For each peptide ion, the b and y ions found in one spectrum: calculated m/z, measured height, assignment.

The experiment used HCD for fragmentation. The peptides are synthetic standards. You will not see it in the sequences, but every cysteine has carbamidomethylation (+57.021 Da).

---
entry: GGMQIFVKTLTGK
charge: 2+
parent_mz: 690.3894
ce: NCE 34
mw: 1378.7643
mass_to_charge: [147.113, 204.134, 305.182, 418.266, 447.276, 503.818, 519.314, 647.409, 746.477, 893.545, 1006.630, 1134.688]
RelativeIntensity: [153, 454, 699, 273, 76, 39, 830, 599, 505, 999, 388, 33]
label: ["y1", "y2", "y3", "y4", "y8++", "y9++", "y5", "y6", "y7", "y8", "y9", "y10"]

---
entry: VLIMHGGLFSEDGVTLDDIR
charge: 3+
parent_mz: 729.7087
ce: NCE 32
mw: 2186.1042
mass_to_charge: [175.119, 213.160, 288.203, 326.244, 354.697, 403.230, 416.232, 457.284, 518.257, 528.289, 594.343, 631.341, 650.324, 651.365, 678.834, 708.386, 728.369, 732.389, 778.893, 821.470, 831.457, 865.921, 888.479, 931.441, 950.461, 968.539, 1003.505, 1044.525, 1055.571, 1132.548, 1184.613, 1219.580, 1299.640, 1356.662, 1455.730, 1479.733, 1593.776, 1899.916]
RelativeIntensity: [113, 198, 674, 50, 4, 138, 5, 17, 190, 22, 51, 298, 3, 35, 4, 45, 2, 999, 15, 217, 135, 13, 279, 8, 5, 167, 177, 2, 18, 39, 32, 57, 40, 159, 17, 2, 5, 2]
label: ["y1", "b2", "y2", "b3", "b7++", "y3", "y7++", "b4", "y4", "b10++", "b5", "y5", "b12++", "b6", "b13++", "b7", "b14++", "y6", "b15++", "b8", "y7", "y16++", "y8", "y17++", "b18++", "b9", "y9", "y19++", "b10", "y10", "b11", "y11", "b12", "b13", "b14", "y13", "y15", "b18"]

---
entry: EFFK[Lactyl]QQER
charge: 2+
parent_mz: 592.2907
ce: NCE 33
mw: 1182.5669
mass_to_charge: [175.119, 277.118, 304.162, 380.701, 424.187, 432.220, 454.235, 527.769, 560.279, 624.303, 760.395, 880.420, 907.463, 1054.532]
RelativeIntensity: [268, 180, 155, 100, 13, 367, 133, 14, 999, 11, 851, 4, 864, 36]
label: ["y1", "b2", "y2", "y5++", "b3", "y3", "y6++", "y7++", "y4", "b4", "y5", "b6", "y6", "y7"]

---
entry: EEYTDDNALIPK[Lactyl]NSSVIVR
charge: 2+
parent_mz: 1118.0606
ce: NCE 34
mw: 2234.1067
mass_to_charge: [175.119, 259.092, 387.271, 774.447, 938.337, 1071.616, 1184.700, 1297.784, 1368.821]
RelativeIntensity: [170, 54, 31, 28, 27, 999, 178, 104, 31]
label: ["y1", "b2", "y3", "y7", "b8", "y9", "y10", "y11", "y12"]

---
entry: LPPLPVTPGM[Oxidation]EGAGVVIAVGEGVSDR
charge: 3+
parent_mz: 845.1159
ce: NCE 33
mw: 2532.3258
mass_to_charge: [175.119, 211.144, 308.197, 377.178, 421.281, 533.268, 617.402, 718.450, 719.332, 818.400, 889.437, 1002.521, 1101.590, 1148.602, 1205.623, 1276.661, 1333.682, 1432.750, 1531.819]
RelativeIntensity: [601, 263, 155, 100, 339, 357, 321, 403, 999, 629, 709, 697, 589, 108, 90, 192, 498, 194, 111]
label: ["y1", "b2", "b3", "y3", "b4", "y5", "b6", "b7", "y7", "y8", "y9", "y10", "y11", "b11", "b12", "b13", "b14", "b15", "b16"]

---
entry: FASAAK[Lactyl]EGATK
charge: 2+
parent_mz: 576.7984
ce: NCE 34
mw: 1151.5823
mass_to_charge: [147.113, 219.113, 248.160, 306.145, 319.198, 353.193, 376.219, 377.182, 388.711, 424.230, 448.219, 467.746, 505.262, 705.378, 776.415, 847.452, 934.484, 1005.521]
RelativeIntensity: [174, 423, 124, 108, 52, 26, 264, 23, 95, 36, 16, 19, 323, 370, 566, 308, 999, 227]
label: ["y1", "b2", "y2", "b3", "y3", "y6++", "y4", "b4", "y7++", "y8++", "b5", "y9++", "y5", "y6", "y7", "y8", "y9", "y10"]

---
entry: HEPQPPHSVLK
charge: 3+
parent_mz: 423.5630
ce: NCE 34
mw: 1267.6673
mass_to_charge: [147.113, 246.614, 260.197, 267.109, 389.235, 412.196, 446.297, 455.712, 492.220, 583.356, 680.409, 777.462]
RelativeIntensity: [379, 130, 136, 999, 191, 457, 148, 218, 339, 132, 210, 426]
label: ["y1", "b4++", "y2", "b2", "y7++", "b7++", "y4", "b8++", "b4", "y5", "y6", "y7"]

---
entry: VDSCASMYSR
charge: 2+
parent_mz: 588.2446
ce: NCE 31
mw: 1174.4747
mass_to_charge: [175.119, 215.103, 262.151, 302.135, 322.147, 357.666, 425.214, 437.681, 481.197, 556.255, 620.234, 643.287, 714.324, 874.355, 961.387, 1001.370, 1076.414]
RelativeIntensity: [397, 625, 202, 79, 4, 2, 330, 66, 27, 274, 10, 937, 999, 511, 800, 11, 505]
label: ["y1", "b2", "y2", "b3", "y5++", "y6++", "y3", "y7++", "y8++", "y4", "b6", "y5", "y6", "y7", "y8", "b9", "y9"]